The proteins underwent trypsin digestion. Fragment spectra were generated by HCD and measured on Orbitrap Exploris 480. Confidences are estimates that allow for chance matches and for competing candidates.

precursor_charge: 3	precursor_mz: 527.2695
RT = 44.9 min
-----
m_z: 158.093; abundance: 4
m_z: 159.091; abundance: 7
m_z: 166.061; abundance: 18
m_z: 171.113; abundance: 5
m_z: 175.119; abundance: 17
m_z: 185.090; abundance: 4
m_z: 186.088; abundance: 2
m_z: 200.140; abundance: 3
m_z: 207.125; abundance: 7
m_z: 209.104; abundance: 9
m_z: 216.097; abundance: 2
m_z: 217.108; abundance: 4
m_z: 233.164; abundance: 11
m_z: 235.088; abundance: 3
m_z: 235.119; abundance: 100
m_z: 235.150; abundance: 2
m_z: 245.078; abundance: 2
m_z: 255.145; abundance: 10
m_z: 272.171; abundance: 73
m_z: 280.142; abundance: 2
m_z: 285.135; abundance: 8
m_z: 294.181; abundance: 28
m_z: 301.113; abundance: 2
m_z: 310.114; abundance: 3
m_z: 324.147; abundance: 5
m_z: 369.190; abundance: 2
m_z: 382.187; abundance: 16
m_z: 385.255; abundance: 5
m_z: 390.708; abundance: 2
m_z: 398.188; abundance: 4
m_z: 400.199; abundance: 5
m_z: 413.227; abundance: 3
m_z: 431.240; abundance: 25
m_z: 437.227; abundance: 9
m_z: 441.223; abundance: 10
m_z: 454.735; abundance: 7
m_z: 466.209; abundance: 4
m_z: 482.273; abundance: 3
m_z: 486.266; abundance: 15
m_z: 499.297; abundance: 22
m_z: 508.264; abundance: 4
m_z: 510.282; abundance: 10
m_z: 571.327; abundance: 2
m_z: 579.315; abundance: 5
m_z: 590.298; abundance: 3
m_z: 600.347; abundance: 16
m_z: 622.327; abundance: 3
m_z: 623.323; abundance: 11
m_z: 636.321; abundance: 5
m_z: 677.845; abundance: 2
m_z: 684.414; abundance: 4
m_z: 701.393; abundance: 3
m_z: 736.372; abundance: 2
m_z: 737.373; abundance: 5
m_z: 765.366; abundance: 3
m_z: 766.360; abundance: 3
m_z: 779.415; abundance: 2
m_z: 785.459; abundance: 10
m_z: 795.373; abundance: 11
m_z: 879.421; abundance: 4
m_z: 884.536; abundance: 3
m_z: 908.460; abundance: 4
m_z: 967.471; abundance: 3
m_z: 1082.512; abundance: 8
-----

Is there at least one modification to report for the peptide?
No, there is none to report.

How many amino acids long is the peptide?
Number of residues: 14.

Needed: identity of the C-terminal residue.
R, that is, arginine.

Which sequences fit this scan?
IWHAAGENTTNLPR, 99%

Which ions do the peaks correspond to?
175.119 -> y1, 272.171 -> y2, 385.255 -> y3, 499.297 -> y4, 600.347 -> y5, 701.393 -> y6, 437.227 -> b3, 508.264 -> b4, 636.321 -> b6, 765.366 -> b7, 879.421 -> b8, 158.093 -> y1-NH3, 255.145 -> y2-NH3, 482.273 -> y4-NH3, 737.373 -> a7, 280.142 -> internal HAA, 301.113 -> internal GEN, 159.091 -> imm(W)

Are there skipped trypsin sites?
No missed sites.

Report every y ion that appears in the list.
y1, y2, y3, y4, y5 and y6.